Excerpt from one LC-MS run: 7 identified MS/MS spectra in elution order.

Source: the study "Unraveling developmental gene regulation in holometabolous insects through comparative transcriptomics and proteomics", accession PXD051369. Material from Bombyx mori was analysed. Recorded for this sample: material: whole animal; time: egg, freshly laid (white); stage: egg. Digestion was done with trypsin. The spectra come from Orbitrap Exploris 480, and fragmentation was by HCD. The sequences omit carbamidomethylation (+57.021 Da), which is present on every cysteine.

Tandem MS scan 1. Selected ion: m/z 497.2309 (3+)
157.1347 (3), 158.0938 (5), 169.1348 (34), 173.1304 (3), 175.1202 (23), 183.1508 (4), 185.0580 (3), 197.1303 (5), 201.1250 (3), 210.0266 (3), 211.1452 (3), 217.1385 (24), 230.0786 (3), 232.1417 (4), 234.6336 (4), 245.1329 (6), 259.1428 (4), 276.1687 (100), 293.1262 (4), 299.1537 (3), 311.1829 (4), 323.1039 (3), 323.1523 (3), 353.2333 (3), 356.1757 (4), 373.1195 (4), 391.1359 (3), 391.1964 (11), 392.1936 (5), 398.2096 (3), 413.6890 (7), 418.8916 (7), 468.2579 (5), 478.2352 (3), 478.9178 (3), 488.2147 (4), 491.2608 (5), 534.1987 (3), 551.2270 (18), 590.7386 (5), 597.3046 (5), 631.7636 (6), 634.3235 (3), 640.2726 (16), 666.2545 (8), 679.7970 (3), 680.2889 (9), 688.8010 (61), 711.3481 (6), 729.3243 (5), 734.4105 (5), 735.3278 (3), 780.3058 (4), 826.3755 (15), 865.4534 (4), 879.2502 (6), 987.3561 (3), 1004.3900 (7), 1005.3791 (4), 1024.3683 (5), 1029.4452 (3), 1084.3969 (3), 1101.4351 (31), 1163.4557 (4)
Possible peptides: {"IPVRDENDCDTR": "99%"}
Elemental formula: C58H96N20O24S; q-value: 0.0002
Fragment matches:
  158.0938 y1-NH3
  169.1348 internal PV-CO
  175.1202 y1
  183.1508 a2
  197.1303 internal PV
  211.1452 b2
  230.0786 internal ND
  259.1428 y2-NH3
  276.1687 y2
  353.2333 internal PVR
  391.1964 y3
  468.2579 internal PVRD
  534.1987 y4-NH3
  551.2270 y4
  590.7386 y9++
  597.3046 internal PVRDE
  631.7636 y10-NH3++
  640.2726 y10++
  666.2545 y5
  679.7970 y11-H2O++
  680.2889 y11-NH3++
  688.8010 y11++
  711.3481 internal PVRDEN
  780.3058 y6
  1024.3683 y8

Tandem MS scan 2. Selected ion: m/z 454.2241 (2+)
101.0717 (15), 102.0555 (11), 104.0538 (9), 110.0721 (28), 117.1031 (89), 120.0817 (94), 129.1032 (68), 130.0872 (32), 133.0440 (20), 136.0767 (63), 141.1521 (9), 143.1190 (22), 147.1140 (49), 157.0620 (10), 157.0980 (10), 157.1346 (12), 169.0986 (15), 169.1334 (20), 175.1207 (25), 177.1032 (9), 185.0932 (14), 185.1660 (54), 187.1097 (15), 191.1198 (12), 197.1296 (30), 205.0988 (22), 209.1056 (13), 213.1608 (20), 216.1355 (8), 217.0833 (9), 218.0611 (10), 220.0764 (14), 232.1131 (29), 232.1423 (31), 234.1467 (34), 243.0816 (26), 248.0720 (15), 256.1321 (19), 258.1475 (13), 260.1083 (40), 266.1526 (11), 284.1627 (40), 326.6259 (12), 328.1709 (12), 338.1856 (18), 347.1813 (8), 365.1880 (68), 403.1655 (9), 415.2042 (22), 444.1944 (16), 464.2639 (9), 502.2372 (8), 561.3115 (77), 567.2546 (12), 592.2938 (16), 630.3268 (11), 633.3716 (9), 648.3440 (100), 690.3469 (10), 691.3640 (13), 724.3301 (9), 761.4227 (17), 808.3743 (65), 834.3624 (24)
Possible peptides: {"VCSPVMSK": "99%"}
Elemental formula: C37H66N10O12S2; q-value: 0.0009
Fragment matches:
  104.0538 M immonium
  129.1032 y1-H2O
  130.0872 y1-NH3
  133.0440 C(cam) immonium
  147.1140 y1
  216.1355 y2-H2O
  232.1131 a2
  234.1467 y2
  260.1083 b2
  266.1526 internal SPV-H2O
  284.1627 internal SPV
  328.1709 internal PVM
  347.1813 y3-H2O
  365.1880 y3
  415.2042 internal SPVM
  444.1944 b4
  561.3115 y5
  630.3268 y6-H2O
  648.3440 y6
  808.3743 y7

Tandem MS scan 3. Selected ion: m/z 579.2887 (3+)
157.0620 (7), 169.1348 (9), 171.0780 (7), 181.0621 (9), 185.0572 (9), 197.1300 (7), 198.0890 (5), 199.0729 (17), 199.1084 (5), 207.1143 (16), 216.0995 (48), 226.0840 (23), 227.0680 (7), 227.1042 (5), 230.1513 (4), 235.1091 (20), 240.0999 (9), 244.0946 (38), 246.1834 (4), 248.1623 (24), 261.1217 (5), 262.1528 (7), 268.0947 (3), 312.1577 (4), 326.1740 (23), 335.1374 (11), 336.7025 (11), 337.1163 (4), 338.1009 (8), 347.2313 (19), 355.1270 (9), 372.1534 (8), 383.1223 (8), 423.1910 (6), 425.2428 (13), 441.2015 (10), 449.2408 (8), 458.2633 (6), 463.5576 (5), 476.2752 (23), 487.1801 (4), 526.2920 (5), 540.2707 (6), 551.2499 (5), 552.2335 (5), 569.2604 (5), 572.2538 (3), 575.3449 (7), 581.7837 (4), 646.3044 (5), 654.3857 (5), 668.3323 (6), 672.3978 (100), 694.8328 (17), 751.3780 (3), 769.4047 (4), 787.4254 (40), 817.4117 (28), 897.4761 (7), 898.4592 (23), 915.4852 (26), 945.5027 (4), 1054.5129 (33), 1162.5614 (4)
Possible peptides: {"YALPEGCKPETVESR": "90%"}
Elemental formula: C74H118N20O26S; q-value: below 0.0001
Fragment matches:
  207.1143 a2
  235.1091 b2
  262.1528 y2
  463.5576 y12+++
  581.7837 y10++
  646.3044 y11++
  694.8328 y12++
  751.3780 y13++
  817.4117 y7
  945.5027 y8
  1162.5614 y10

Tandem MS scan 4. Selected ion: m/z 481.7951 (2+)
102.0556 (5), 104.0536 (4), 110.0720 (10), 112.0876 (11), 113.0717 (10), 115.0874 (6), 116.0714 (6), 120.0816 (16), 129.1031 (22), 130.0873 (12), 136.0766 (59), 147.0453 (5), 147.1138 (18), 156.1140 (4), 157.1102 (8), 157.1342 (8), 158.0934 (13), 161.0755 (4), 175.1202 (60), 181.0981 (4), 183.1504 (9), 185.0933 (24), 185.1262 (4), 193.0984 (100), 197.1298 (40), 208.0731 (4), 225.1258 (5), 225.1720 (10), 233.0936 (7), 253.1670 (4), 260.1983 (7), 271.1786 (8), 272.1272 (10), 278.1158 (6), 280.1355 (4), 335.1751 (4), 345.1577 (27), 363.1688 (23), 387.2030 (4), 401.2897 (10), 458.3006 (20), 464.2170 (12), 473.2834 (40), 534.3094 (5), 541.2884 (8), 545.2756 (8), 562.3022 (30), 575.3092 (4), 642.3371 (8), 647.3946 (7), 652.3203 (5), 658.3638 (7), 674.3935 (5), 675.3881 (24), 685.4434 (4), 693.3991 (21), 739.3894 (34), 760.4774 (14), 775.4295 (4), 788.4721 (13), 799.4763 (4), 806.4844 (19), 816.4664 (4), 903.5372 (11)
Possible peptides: {"RIYEILR": "99%"}
Elemental formula: C44H75N13O11; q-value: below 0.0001
Fragment matches:
  102.0556 E immonium
  112.0876 R-NH3 immonium
  136.0766 Y immonium
  157.1102 y1-H2O
  158.0934 y1-NH3
  175.1202 y1
  253.1670 b2-NH3
  271.1786 y2-NH3
  401.2897 y3
  473.2834 precursor-NH3++
  534.3094 a4
  545.2756 b4-NH3
  562.3022 b4
  647.3946 a5
  658.3638 b5-NH3
  675.3881 b5
  693.3991 y5
  760.4774 a6
  788.4721 b6
  806.4844 y6

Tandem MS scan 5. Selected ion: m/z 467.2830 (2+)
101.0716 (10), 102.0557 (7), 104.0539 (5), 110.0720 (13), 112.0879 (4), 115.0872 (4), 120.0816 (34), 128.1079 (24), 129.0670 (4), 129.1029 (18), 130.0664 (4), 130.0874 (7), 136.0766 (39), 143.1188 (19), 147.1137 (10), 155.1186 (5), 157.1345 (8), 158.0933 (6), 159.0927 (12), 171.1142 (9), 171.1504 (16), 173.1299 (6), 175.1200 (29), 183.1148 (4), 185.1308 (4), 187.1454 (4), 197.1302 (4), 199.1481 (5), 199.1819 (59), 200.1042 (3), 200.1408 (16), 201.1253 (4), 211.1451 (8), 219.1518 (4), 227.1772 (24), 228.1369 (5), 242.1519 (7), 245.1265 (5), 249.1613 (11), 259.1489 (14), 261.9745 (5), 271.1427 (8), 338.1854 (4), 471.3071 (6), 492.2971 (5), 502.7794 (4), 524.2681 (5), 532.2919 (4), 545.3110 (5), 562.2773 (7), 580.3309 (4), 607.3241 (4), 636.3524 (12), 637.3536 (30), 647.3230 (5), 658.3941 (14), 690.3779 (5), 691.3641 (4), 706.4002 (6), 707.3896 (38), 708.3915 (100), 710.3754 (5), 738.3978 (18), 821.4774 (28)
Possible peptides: {"ILAGLGFSR": "90%"}
Elemental formula: C43H72N12O11; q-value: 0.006
Fragment matches:
  112.0879 R-NH3 immonium
  120.0816 F immonium
  158.0933 y1-NH3
  175.1200 y1
  199.1819 a2
  227.1772 b2
  242.1519 internal LAG
  245.1265 y2-NH3
  636.3524 y6
  707.3896 y7

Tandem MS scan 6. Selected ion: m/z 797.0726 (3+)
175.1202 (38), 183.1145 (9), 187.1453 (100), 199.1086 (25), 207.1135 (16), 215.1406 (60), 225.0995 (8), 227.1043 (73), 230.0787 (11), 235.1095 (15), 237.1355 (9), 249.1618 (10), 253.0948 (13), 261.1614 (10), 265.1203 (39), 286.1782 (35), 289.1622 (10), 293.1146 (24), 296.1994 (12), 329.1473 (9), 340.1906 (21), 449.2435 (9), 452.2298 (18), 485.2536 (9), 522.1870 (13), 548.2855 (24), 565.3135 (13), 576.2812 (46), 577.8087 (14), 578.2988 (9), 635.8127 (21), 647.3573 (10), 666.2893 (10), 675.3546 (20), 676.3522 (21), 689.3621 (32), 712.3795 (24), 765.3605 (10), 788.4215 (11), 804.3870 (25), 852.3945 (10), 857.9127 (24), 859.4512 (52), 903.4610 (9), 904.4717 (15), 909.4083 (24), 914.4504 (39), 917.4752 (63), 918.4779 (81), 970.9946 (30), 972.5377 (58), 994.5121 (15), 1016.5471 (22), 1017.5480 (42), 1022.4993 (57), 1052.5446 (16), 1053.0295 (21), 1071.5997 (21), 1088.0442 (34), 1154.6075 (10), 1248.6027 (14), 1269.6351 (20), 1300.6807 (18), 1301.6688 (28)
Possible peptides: {"TLAYIISELDELEREEFYR": "90%"}
Elemental formula: C108H165N25O36; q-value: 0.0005
Fragment matches:
  175.1202 y1
  187.1453 a2
  215.1406 b2
  286.1782 b3
  449.2435 b4
  485.2536 y3
  635.8127 y9++
  857.9127 y13++
  914.4504 y14++
  970.9946 y15++
  1088.0442 y17++
Further peaks fit a co-eluting peptide: YENDVLFFIYNR, charge 2, m/z 796.90; its peaks: y2 289.1622, b2 293.1146, y3 452.2298, b4 522.1870, y4 565.3135, y5 712.3795, y6 859.4512, y7 972.5377, y10 1300.6807

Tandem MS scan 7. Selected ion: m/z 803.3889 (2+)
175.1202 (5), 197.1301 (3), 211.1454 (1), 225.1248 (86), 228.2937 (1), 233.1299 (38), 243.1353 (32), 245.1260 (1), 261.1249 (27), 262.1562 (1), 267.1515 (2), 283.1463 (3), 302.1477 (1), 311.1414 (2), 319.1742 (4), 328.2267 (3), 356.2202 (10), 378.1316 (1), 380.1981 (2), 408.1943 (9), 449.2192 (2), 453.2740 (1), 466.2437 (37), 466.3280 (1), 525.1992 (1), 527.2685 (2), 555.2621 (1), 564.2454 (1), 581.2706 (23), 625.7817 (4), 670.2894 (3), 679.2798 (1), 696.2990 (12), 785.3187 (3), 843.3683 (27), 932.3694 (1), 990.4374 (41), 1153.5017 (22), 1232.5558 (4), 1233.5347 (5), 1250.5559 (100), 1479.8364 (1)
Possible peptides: {"(+42.01)-SLLPYFFDDFGSR": "99%"}
Elemental formula: C77H104N16O22; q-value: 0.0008
Fragment matches:
  175.1202 y1
  211.1454 internal LP
  225.1248 b2-H2O
  233.1299 internal PY-CO
  243.1353 b2
  245.1260 y2-NH3
  261.1249 internal PY
  262.1562 y2
  283.1463 internal YF-CO
  302.1477 y3-NH3
  311.1414 internal YF
  319.1742 y3
  328.2267 a3
  356.2202 b3
  378.1316 internal FDD
  408.1943 internal PYF
  449.2192 y4-NH3
  453.2740 b4
  466.2437 y4
  525.1992 internal FFDD
  555.2621 internal PYFF
  564.2454 y5-NH3
  581.2706 y5
  625.7817 y10++
  670.2894 internal PYFFD
  696.2990 y6
  785.3187 internal PYFFDD
  843.3683 y7
  990.4374 y8
  1153.5017 y9
  1232.5558 y10-H2O
  1233.5347 y10-NH3
  1250.5559 y10